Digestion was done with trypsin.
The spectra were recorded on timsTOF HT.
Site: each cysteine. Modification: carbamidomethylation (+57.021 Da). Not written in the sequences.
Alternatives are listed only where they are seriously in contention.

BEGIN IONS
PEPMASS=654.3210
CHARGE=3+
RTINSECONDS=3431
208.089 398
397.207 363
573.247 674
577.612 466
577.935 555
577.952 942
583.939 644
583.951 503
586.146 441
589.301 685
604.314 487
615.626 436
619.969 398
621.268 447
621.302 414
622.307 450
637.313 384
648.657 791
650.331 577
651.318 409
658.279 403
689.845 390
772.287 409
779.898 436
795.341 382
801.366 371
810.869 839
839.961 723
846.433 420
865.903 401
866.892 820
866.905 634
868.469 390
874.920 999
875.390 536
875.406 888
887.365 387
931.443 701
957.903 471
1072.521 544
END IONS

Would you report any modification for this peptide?
No, nothing to report.

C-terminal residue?
Residue: arginine (R).

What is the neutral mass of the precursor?
By the relation M = (m/z − 1.00728) × 3, M is 1959.941 Da.

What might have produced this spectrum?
{"VLQEDTDKWWAWIDR": "99%"}

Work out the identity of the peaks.
y4 589.301
y6 846.433
y12^2+ 810.869
y13^2+ 874.920
y14^2+ 931.443
y14^3+ 621.302
b7 801.366
b10^2+ 651.318
y13-H2O^2+ 865.903
precursor-NH3^3+ 648.657